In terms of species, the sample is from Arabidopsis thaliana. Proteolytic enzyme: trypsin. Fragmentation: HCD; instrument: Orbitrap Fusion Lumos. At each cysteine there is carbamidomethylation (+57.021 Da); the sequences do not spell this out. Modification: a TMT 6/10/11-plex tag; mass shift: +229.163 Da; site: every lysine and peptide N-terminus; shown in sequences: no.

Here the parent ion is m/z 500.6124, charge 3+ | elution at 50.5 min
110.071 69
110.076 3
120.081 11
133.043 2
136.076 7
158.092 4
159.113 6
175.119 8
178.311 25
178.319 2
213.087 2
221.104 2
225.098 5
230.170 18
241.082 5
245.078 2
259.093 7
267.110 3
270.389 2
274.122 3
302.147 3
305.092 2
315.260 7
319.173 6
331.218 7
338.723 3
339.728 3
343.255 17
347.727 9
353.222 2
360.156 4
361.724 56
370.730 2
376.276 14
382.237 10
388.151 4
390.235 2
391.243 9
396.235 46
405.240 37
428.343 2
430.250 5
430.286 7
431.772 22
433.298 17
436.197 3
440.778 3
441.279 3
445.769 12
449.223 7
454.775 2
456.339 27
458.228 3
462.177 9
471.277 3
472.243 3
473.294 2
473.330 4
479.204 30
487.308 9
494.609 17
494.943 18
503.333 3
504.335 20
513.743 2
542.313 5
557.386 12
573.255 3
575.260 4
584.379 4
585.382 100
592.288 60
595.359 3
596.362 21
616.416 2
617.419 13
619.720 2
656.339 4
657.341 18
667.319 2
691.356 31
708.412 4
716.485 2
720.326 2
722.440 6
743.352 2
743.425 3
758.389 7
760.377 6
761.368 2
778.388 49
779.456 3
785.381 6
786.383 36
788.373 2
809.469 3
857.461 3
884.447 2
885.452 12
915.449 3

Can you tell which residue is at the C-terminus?
Residue: arginine (R).

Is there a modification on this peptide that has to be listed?
None to report.

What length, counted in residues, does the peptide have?
Length: 11 residues.

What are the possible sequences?
  ILEHSVLCGSR (0.99)

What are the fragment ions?
y1 +R at 175.119; y3 +GS at 319.173; y4 +C at 479.204; y5 +L at 592.288; y6 +V at 691.356; y7 +S at 778.388; y8 +H at 915.449; y8(2+) at 458.228; b1 +I at 343.255; b2 +L at 456.339; b3 +E at 585.382; b4 +H at 722.440; b4(2+) at 361.724; b5 +S at 809.469; b5(2+) at 405.240; b6(2+) +V at 454.775; y1-17 at 158.092; y3-17 at 302.147; y4-17 at 462.177; y5-17 at 575.260; y7-18 at 760.377; y7-17 at 761.368; y8-18(2+) at 449.223; y9-18(2+) at 513.743; b5-18(2+) at 396.235; b6-18(2+) at 445.769; a1 at 315.260; a2 at 428.343; a3 at 557.386; precursor-18(3+) at 494.609; int HS at 225.098; int EH at 267.110; int LC at 274.122; int CGS at 305.092; Imm-H at 110.071; Imm-C(cam) at 133.043; whole tag at 230.170; precursor-18(3+) iso1 at 494.943

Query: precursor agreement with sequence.
The calculated m/z comes out at 500.6116, for an error of +1.7 ppm.

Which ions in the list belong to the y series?
y1, y3, y4, y5, y6, y7 and y8.

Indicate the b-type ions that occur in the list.
b1, b2, b3, b4, b5 and b6.

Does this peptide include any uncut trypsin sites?
Zero missed sites.